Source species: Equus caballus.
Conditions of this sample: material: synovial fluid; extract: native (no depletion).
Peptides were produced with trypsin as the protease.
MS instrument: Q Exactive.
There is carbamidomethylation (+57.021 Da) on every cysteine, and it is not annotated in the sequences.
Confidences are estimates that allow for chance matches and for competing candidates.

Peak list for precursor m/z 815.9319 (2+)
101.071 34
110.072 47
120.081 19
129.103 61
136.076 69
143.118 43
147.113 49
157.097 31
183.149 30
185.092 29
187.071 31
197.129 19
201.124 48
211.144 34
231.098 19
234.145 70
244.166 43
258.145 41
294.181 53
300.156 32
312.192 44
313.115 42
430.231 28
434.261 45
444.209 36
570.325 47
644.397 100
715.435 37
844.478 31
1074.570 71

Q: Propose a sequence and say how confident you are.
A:
* ADLSGITEEAPLTVSK	99%

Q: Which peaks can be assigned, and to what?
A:
y1: 147.113
y2: 234.145
y4: 434.261
y6: 644.397
y7: 715.435
y8: 844.478
y10: 1074.570
b2: 187.071
b3: 300.156
b5: 444.209
y1-H2O: 129.103
LSG internal: 258.145
PLT-H2O internal: 294.181
PLT internal: 312.192